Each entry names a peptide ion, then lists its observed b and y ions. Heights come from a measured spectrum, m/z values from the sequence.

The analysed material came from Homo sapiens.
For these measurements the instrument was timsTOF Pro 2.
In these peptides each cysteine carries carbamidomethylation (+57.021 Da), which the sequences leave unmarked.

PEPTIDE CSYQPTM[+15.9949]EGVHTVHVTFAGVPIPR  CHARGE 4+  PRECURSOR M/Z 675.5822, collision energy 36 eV
272.172 21 y2
385.256 12 y3
411.133 33 b3
482.309 100 y4
539.192 26 b4
581.377 19 y5
597.343 27 y11++
636.245 18 b5
638.398 54 y6
697.401 27 y13++
709.436 38 y7
737.292 16 b6
753.821 3 b13++
765.931 16 y14++
815.465 20 y15++
822.351 25 b14++
843.976 3 y16++
856.504 21 y8
871.885 20 b15++
908.497 21 y17++
957.552 39 y9
982.015 14 y18++
995.943 17 b17++
1032.538 23 y19++
1056.620 16 y10
1059.972 18 b19++
1081.065 17 y20++
1169.460 12 b10
1193.679 15 y11
1292.747 13 y12

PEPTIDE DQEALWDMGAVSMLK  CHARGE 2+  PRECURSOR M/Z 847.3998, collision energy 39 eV
244.093 62 b2
373.135 79 b3
444.173 56 b4
478.269 100 y4
557.257 78 b5
577.338 51 y5
705.396 95 y7
743.336 74 b6
836.437 42 y8
951.464 65 y9
989.403 10 b8
1137.543 6 y10
1216.530 17 b11

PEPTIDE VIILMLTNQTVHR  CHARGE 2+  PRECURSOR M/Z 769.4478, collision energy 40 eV
213.160 51 b2
312.178 58 y2
326.244 100 b3
439.328 59 b4
512.294 40 y4
570.368 65 b5
640.353 39 y5
683.452 38 b6
754.395 64 y6
855.443 47 y7
968.527 61 y8
1026.602 36 b9
1099.568 36 y9
1212.652 50 y10
1325.736 31 y11

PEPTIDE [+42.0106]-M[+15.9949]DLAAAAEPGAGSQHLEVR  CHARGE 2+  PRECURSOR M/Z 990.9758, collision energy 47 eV
305.080 40 b2
403.230 35 y3
418.164 44 b3
489.201 54 b4
516.314 34 y4
560.238 87 b5
631.276 100 b6
653.373 42 y5
702.313 42 b7
781.432 38 y6
925.485 57 y8
1053.544 23 y10
1150.596 21 y11
1279.639 61 y12
1350.676 25 y13
1465.638 40 b15
1492.750 25 y15

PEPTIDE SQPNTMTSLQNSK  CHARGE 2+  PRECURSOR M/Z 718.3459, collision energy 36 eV
313.151 70 b3
476.246 75 y4
760.329 100 b7
777.410 75 y7
908.451 64 y8
1009.498 40 y9

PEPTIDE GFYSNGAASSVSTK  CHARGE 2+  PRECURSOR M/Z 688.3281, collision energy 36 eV
335.193 69 y3
368.160 55 b3
434.261 47 y4
455.193 61 b4
521.293 39 y5
608.325 54 y6
679.362 68 y7
750.399 100 y8
1041.464 37 b11

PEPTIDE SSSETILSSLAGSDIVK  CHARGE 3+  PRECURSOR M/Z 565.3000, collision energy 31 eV
561.324 81 y5
605.278 94 b6
618.346 80 y6
689.383 100 y7
802.467 78 y8
892.426 58 b9

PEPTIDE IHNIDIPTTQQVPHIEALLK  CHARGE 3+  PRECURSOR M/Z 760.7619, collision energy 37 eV
251.150 59 b2
260.197 38 y2
365.193 52 b3
373.281 46 y3
444.318 63 y4
460.782 72 y8++
478.277 69 b4
573.361 55 y5
593.304 100 b5
631.330 92 b11++
680.865 54 b12++
686.445 43 y6
688.898 76 y12++
706.388 69 b6
787.949 81 y14++
823.504 50 y7
844.491 33 y15++
902.004 58 y16++
904.489 40 b8
918.984 44 b16++
920.556 70 y8
954.502 83 b17++
958.546 43 y17++
1005.536 83 b9
1015.568 76 y18++
1019.625 69 y9
1067.586 82 b19++
1133.595 31 b10
1360.722 28 b12

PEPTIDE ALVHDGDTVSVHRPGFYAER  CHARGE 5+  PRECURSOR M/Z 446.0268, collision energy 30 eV
304.162 51 y2
375.199 28 y3
498.243 19 b10++
498.257 72 y8++
538.262 40 y4
566.786 72 y9++
593.304 14 b6
616.307 66 b12++
616.320 29 y10++
659.836 100 y11++
685.330 40 y5
694.357 37 b13++
708.331 47 b7
759.894 42 y13++
839.405 63 y7
845.918 39 y15++
903.432 46 y16++